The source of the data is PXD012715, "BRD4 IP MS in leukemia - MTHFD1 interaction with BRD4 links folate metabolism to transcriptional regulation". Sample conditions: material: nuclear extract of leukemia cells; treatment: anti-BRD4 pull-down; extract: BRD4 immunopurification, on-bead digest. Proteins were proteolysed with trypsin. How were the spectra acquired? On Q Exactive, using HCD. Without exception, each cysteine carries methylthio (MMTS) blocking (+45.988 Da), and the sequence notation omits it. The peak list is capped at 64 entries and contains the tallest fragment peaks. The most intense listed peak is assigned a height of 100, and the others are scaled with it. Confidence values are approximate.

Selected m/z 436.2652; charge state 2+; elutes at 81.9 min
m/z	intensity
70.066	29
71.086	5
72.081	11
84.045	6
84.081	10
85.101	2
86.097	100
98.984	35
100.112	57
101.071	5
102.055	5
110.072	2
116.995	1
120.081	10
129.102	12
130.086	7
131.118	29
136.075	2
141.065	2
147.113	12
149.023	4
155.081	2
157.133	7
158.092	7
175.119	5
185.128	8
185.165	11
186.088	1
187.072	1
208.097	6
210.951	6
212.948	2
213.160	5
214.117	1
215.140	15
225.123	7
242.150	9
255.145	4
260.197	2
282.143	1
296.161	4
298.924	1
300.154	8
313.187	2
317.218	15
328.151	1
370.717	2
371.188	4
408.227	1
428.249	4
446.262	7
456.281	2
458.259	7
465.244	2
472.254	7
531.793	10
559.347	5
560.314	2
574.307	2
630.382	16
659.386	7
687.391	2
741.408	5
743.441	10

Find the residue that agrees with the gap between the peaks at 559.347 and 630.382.
The spacing of 71.035 matches alanine (A), whose residue mass is 71.037.

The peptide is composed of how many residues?
Peptide length = 8 residues.

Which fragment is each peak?
* 84.045 = Imm-E-H2O
* 84.081 = Imm-K-NH3
* 86.097 = Imm-L/I
* 101.071 = Imm-Q
* 102.055 = Imm-E
* 129.102 = y1-H2O+
* 130.086 = y1-NH3+
* 147.113 = y1+
* 225.123 = b2-NH3+
* 242.150 = b2+
* 260.197 = y2+
* 282.143 = int. LEG-H2O
* 296.161 = b3-NH3+
* 300.154 = int. LEG
* 313.187 = b3+
* 317.218 = y3+
* 370.717 = y7-H2O++
* 428.249 = y4-H2O+
* 446.262 = y4+
* 559.347 = y5+
* 630.382 = y6+
* 741.408 = y7-NH3+

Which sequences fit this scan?
LQALEGLK - 99%

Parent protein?
Small ribosomal subunit protein eS19 (RPS19, P39019), residues 104 to 111.

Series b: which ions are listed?
b2 and b3.

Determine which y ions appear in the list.
y1, y2, y3, y4, y5 and y6.

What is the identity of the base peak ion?
mz=86.097; ion=Imm-L/I; description=the immonium ion of leucine or isoleucine